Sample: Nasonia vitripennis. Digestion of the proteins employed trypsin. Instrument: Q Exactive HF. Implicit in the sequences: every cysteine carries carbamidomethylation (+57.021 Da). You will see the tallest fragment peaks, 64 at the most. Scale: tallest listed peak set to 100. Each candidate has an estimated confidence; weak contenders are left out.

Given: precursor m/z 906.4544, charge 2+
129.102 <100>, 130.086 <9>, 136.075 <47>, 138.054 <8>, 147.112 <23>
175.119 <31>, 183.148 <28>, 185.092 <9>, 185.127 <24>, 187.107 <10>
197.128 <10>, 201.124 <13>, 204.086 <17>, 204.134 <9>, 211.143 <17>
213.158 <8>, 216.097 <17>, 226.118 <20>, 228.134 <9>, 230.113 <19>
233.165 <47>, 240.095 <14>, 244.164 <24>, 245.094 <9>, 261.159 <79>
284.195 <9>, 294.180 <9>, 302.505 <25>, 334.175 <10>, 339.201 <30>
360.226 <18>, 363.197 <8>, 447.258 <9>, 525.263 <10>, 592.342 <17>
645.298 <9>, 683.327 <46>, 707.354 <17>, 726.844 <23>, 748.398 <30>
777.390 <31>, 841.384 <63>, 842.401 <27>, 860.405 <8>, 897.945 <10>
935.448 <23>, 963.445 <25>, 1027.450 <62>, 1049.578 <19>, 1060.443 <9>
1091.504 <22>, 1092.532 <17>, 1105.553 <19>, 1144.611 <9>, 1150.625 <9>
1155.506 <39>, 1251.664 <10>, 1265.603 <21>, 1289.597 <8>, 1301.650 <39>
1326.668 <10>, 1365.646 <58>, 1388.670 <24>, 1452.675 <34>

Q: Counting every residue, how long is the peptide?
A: 16 residues.

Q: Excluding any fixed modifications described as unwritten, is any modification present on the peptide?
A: Affirmative: oxidation on M11.

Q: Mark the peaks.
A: 136.075 -> imm(Y) | 175.119 -> y1 | 233.165 -> a2 | 261.159 -> b2 | 334.175 -> internal FVS | 339.201 -> internal PIQ | 360.226 -> b3 | 363.197 -> y3 | 447.258 -> b4 | 525.263 -> internal PIQGE | 683.327 -> y12^2+ | 726.844 -> y13^2+ | 777.390 -> y7-CH4SO | 841.384 -> y7 | 897.945 -> prec-NH3^2+ | 963.445 -> y9-CH4SO | 1027.450 -> y9 | 1091.504 -> y10-CH4SO | 1155.506 -> y10 | 1301.650 -> y12-CH4SO | 1365.646 -> y12 | 1388.670 -> y13-CH4SO | 1452.675 -> y13

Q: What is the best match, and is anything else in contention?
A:
  IFVSPIQGEPM(+15.99)AYTSR - secure

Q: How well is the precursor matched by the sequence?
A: Error in ppm: +1.0 (calculated m/z 906.4535).